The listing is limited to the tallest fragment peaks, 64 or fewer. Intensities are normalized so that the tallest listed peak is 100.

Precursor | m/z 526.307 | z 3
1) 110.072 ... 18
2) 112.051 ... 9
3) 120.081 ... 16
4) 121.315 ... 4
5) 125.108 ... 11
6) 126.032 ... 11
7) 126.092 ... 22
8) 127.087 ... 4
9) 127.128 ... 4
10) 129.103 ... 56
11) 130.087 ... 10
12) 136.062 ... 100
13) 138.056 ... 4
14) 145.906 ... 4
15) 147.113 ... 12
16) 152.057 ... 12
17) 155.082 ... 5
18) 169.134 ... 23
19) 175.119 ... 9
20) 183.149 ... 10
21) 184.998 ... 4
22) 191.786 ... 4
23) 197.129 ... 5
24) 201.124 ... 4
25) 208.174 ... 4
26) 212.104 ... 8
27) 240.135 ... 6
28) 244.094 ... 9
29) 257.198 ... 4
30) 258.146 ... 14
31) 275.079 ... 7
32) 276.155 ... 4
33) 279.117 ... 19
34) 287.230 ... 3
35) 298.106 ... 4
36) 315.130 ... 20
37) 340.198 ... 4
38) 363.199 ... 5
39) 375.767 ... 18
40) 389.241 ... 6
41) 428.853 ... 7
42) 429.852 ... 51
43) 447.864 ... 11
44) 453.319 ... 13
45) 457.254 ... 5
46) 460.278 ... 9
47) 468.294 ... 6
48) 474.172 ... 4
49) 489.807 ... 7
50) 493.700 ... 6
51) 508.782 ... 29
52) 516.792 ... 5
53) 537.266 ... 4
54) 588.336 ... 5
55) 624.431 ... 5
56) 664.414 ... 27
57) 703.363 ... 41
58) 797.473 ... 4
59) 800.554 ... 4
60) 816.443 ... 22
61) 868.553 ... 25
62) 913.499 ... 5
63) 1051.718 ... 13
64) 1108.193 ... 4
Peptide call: KKPVPGGPLDQAIEK - 99%
Modifications: none | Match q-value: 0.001 | Neutral mass: 1575.899 Da | Stretches of unproven order: P3-V4, P5-G7
What each peak is:
1) 110.072 ... 18 (?)
2) 112.051 ... 9 (?)
3) 120.081 ... 16 (?)
4) 121.315 ... 4 (?)
5) 125.108 ... 11 (?)
6) 126.032 ... 11 (?)
7) 126.092 ... 22 (?)
8) 127.087 ... 4 (?)
9) 127.128 ... 4 (?)
10) 129.103 ... 56 (b2^2)
11) 130.087 ... 10 (y1-17)
12) 136.062 ... 100 (?)
13) 138.056 ... 4 (?)
14) 145.906 ... 4 (?)
15) 147.113 ... 12 (y1)
16) 152.057 ... 12 (?)
17) 155.082 ... 5 (?)
18) 169.134 ... 23 (?)
19) 175.119 ... 9 (?)
20) 183.149 ... 10 (?)
21) 184.998 ... 4 (?)
22) 191.786 ... 4 (?)
23) 197.129 ... 5 (?)
24) 201.124 ... 4 (?)
25) 208.174 ... 4 (?)
26) 212.104 ... 8 (internal PGG)
27) 240.135 ... 6 (?)
28) 244.094 ... 9 (?)
29) 257.198 ... 4 (b2)
30) 258.146 ... 14 (y2-18)
31) 275.079 ... 7 (?)
32) 276.155 ... 4 (y2)
33) 279.117 ... 19 (?)
34) 287.230 ... 3 (?)
35) 298.106 ... 4 (?)
36) 315.130 ... 20 (internal DQA)
37) 340.198 ... 4 (?)
38) 363.199 ... 5 (?)
39) 375.767 ... 18 (?)
40) 389.241 ... 6 (y3)
41) 428.853 ... 7 (?)
42) 429.852 ... 51 (?)
43) 447.864 ... 11 (?)
44) 453.319 ... 13 (b4)
45) 457.254 ... 5 (y8^2)
46) 460.278 ... 9 (y4)
47) 468.294 ... 6 (?)
48) 474.172 ... 4 (?)
49) 489.807 ... 7 (?)
50) 493.700 ... 6 (?)
51) 508.782 ... 29 (?)
52) 516.792 ... 5 (?)
53) 537.266 ... 4 (internal PGGPLD)
54) 588.336 ... 5 (y5)
55) 624.431 ... 5 (?)
56) 664.414 ... 27 (b7)
57) 703.363 ... 41 (y6)
58) 797.473 ... 4 (?)
59) 800.554 ... 4 (?)
60) 816.443 ... 22 (y7)
61) 868.553 ... 25 (?)
62) 913.499 ... 5 (y8)
63) 1051.718 ... 13 (?)
64) 1108.193 ... 4 (?)

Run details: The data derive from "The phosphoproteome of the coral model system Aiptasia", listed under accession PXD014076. The sample material stems from Exaiptasia diaphana. Proteins were digested with trypsin. The peak lists were processed by MaxQuant, which moves fragments of known charge to their 1+ m/z.